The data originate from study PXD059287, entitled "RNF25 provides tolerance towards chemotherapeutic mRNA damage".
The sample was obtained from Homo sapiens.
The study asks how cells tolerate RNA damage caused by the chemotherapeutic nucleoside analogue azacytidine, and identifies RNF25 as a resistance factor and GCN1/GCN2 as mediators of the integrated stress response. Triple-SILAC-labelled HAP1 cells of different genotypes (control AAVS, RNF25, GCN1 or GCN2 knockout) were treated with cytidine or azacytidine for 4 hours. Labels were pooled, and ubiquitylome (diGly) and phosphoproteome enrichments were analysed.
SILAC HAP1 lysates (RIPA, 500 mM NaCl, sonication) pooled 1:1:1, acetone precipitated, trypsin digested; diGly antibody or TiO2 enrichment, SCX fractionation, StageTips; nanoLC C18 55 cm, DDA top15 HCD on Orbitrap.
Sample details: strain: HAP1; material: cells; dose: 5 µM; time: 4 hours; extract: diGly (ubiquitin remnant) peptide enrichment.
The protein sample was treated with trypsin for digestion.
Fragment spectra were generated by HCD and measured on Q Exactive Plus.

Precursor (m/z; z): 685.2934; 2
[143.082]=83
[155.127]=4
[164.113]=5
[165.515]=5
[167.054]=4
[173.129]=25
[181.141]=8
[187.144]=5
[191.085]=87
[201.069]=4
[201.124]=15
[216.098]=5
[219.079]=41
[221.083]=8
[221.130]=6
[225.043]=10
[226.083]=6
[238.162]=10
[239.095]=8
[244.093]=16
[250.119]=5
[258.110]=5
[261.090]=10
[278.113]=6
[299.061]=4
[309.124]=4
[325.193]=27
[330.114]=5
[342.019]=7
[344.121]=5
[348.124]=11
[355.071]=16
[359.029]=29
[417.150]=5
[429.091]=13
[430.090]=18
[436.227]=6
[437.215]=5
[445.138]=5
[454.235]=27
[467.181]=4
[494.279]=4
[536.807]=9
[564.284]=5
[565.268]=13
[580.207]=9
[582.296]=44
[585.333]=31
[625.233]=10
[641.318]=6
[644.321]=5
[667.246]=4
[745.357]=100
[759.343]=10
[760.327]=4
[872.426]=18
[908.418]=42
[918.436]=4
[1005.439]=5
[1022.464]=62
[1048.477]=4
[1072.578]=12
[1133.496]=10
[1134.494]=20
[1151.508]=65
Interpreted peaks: 181.141 [y1], 238.162 [y2], 325.193 [y3], 454.235 [y4], 582.296 [y5], 745.357 [y6], 908.418 [y7], 1022.464 [y8], 1151.508 [y9], 219.079 [b2], 348.124 [b3], 625.233 [b5], 164.113 [y1-17], 221.130 [y2-17], 436.227 [y4-18], 437.215 [y4-17], 564.284 [y5-18], 565.268 [y5-17], 1005.439 [y8-17], 1133.496 [y9-18], 1134.494 [y9-17], 201.069 [b2-18], 330.114 [b3-18], 445.138 [b4-17], 191.085 [a2], 216.098 [internal EN-28], 226.083 [internal EN-18], 244.093 [internal EN], 250.119 [internal NY-28], 258.110 [internal QE], 261.090 [internal ME], 278.113 [internal NY]
Proposed peptides:
- SMENYYQESGR[Label:13C(6)], probability 99%
Modified residues: a heavy SILAC label on R11
Molecular formula: C50[13C]6H82N16O22S
Theoretical neutral mass: 1368.5712 Da
Matched intensity: 63%
Protein: ATP-dependent DNA helicase Q1 (RECQL, P46063)
Position in protein: 394-404
Neutral mass: 1368.572 Da
Residues the ladder does not order: S1-M2